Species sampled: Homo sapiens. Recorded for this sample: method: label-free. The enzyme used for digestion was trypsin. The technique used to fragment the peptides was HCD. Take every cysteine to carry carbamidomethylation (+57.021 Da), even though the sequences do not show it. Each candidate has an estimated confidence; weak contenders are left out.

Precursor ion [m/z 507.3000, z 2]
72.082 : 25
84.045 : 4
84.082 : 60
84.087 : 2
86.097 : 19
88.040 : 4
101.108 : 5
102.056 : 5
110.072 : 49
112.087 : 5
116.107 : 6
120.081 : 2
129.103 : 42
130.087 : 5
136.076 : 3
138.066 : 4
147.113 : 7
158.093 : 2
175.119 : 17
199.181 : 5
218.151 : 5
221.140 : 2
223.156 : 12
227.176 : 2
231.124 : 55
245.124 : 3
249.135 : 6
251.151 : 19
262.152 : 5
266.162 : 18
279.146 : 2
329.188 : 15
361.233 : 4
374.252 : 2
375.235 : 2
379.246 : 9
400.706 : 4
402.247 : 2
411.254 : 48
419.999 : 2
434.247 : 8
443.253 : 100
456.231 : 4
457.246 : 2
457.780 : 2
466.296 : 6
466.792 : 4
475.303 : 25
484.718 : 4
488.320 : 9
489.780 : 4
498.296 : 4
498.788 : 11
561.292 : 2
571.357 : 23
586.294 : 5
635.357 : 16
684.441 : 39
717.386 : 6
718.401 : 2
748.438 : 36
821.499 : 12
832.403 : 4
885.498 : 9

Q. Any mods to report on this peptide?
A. Yes. Modification entry: oxidation on M4.

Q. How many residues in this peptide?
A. Length: 8 residues.

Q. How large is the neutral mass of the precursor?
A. 1012.585 Da, which is the difference m/z − 1.00728 multiplied by 2.

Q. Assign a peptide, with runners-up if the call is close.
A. KHLM(ox)LLSR
Est. probability: 99%

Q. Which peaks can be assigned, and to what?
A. 175.12 is y(1) +R, 262.15 is y(2) +S, 375.24 is y(3) +L, 488.32 is y(4) +L, 635.36 is y(5) +M(ox), 748.44 is y(6) +L, 885.50 is y(7) +H, 443.25 is y(7)^2+, 266.16 is b(2) +KH, 379.25 is b(3) +L, 158.09 is y(1)-NH3, 245.12 is y(2)-NH3, 571.36 is y(5)-CH4SO, 684.44 is y(6)-CH4SO, 821.50 is y(7)-CH4SO, 411.25 is y(7)-CH4SO^2+, 434.25 is y(7)-H2O^2+, 249.14 is b(2)-NH3, 361.23 is b(3)-H2O, 101.11 is a(1), 475.30 is precursor-CH4SO^2+, 498.30 is precursor-H2O^2+, 498.79 is precursor-NH3^2+, 199.18 is int LL-CO, 223.16 is int HL-CO, 227.18 is int LL, 251.15 is int HL, 84.08 is imm. K-NH3, 86.10 is imm. L/I, 110.07 is imm. H, 112.09 is imm. R-NH3

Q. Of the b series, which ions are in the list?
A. b2 and b3.

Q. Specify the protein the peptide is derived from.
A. Replication factor C subunit 1 (RFC1, P35251), residues 903 to 910.

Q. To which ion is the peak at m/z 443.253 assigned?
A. Ion: y(7)^2+. m/z: 443.253. Corresponds to the last 7 residues (HLMLLSR), charge 2+.

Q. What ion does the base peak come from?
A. m/z 443.253 is due to y(7)^2+, that is, the last 7 residues (HLMLLSR), charge 2+.